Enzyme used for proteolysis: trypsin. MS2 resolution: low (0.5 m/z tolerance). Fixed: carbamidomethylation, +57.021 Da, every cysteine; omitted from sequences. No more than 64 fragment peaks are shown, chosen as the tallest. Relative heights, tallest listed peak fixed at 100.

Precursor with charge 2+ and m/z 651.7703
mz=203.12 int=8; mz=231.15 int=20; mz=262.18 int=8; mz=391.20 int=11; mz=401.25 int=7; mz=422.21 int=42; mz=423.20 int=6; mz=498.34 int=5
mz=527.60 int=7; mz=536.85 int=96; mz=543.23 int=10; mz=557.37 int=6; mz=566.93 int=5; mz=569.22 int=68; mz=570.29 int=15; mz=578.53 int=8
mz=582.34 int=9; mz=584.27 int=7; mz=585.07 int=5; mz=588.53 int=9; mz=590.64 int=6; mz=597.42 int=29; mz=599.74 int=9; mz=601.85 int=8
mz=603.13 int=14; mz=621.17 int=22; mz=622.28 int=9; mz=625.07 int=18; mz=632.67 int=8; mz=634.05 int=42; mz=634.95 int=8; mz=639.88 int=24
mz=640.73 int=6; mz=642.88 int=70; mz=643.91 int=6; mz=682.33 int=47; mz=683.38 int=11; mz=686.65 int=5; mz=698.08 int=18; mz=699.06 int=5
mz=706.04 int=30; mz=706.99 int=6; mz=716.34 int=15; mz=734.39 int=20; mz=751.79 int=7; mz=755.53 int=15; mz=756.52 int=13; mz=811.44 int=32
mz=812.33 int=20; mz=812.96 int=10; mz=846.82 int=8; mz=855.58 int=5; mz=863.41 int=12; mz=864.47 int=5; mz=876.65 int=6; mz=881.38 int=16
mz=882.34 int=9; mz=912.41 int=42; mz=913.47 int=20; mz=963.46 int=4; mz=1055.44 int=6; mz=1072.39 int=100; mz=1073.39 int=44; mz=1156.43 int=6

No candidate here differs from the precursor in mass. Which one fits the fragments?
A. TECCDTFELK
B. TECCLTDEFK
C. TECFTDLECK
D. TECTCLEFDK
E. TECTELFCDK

E = TECTELFCDK.

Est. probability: 0.99
Ions assigned:
203.12 → a2+
231.15 → b2+
262.18 → y2+
391.20 → b3+
422.21 → y3+
423.20 → y3+ 13C
536.85 → y8++
569.22 → y4+
570.29 → y4+ 13C
603.13 → b5-H2O+
621.17 → b5+
622.28 → b5+ 13C
642.88 → prec-H2O++
682.33 → y5+
683.38 → y5+ 13C
716.34 → b6-H2O+
734.39 → b6+
811.44 → y6+
812.33 → y6+ 13C
863.41 → b7-H2O+
864.47 → b7-H2O+ 13C
881.38 → b7+
882.34 → b7+ 13C
912.41 → y7+
913.47 → y7+ 13C
1055.44 → y8-NH3+
1072.39 → y8+
1073.39 → y8+ 13C
1156.43 → b9+